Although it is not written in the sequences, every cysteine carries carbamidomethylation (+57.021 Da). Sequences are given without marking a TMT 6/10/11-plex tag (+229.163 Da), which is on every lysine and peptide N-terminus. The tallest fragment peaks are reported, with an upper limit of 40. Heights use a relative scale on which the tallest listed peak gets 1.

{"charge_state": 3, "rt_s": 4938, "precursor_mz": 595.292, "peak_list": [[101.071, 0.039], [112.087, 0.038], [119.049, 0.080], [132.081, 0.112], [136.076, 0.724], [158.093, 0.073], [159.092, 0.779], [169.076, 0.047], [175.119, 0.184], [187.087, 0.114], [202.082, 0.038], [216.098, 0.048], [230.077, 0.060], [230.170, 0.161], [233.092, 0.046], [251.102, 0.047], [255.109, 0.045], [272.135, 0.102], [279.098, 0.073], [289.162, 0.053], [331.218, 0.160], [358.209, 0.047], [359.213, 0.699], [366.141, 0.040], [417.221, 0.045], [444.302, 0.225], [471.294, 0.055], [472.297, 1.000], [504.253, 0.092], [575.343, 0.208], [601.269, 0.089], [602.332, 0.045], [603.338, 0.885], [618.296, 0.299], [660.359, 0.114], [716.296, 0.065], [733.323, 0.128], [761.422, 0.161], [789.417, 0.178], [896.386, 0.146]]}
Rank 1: ELMWVYDNSQNR
Conf.: 0.99
Competing matches: nothing close
Mods: only the fixed ones
Molecular formula: C75[13C]4H119N20[15N]O24S
Monoisotopic mass: 1782.8562 Da
Share of listed intensity explained: 90%
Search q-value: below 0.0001
Protein: DNA topoisomerase 2 (Top2, P15348)
Taxon: Drosophila melanogaster
Observed mass: 1782.854 Da
Order not fixed by the main ion series: none
Peak assignments: imm. Q = 101.071, imm. R-NH3 = 112.087, imm. Y = 136.076, y1-NH3 = 158.093, imm. W = 159.092, y1 = 175.119, internal NS = 202.082, internal SQ = 216.098, internal DN = 230.077, intact tag = 230.170, internal YD-CO = 251.102, y2-NH3 = 272.135, internal YD = 279.098, y2 = 289.162, a1 = 331.218, b1 = 359.213, y3 = 417.221, a2 = 444.302, b2 = 472.297, y4 = 504.253, a3 = 575.343, y5-NH3 = 601.269, b3 = 603.338, y5 = 618.296, y6-NH3 = 716.296, y6 = 733.323, a4 = 761.422, b4 = 789.417, y7 = 896.386

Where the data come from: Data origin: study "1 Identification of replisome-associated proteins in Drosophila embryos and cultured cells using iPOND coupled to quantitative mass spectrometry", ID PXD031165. Origin (species): Drosophila melanogaster. Sample conditions: material: whole embryos; time: 3-5 h after egg laying (post-MZT); extract: iPOND streptavidin pull-down of EdU-labelled nascent chromatin; multiplexed conditions: EdU pulse and thymidine chase replicates. The digest was prepared with trypsin. Frag. method: HCD.